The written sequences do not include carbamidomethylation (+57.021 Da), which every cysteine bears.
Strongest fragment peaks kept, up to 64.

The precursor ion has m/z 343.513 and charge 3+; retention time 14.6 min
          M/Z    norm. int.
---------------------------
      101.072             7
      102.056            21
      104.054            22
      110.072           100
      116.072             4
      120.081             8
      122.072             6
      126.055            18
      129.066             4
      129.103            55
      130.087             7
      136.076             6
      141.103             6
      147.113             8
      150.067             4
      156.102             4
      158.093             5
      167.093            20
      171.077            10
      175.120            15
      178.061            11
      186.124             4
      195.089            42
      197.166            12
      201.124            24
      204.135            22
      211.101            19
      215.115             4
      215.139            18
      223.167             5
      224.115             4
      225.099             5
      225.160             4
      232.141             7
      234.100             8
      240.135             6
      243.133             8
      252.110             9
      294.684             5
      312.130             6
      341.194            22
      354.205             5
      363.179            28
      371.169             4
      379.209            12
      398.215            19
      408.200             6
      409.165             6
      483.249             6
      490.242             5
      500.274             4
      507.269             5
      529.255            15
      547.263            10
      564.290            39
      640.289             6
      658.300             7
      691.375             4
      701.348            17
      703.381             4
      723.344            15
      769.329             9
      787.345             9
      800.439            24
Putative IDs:
1. KLEEMGHGK [0.99]
Matched intensity: 43%; Stretches of unproven order: K1-L2
Fragment annotation:
immonium E	102.056
immonium M	104.054
immonium H	110.072
y1-H2O	129.103
y1-NH3	130.087
y1	147.113
y2-H2O	186.124
y2	204.135
b2-NH3	225.160
internal GHG	252.110
y3	341.194
b3-NH3	354.205
y4	398.215
b4-NH3	483.249
b4	500.274
y5	529.255
y6-H2O	640.289
y6	658.300
y7-H2O	769.329
y7	787.345
Likely co-fragmented peptide: QSGGHGQFGR [z=3] - y1 175.120, y2 232.141, y3 379.209, y4 507.269, y5 564.290, y6 701.348

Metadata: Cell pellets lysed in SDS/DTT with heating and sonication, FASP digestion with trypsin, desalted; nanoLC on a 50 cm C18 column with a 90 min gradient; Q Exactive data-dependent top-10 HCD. Sample conditions: material: cell pellet. The digestion used trypsin. Acquired on Q Exactive.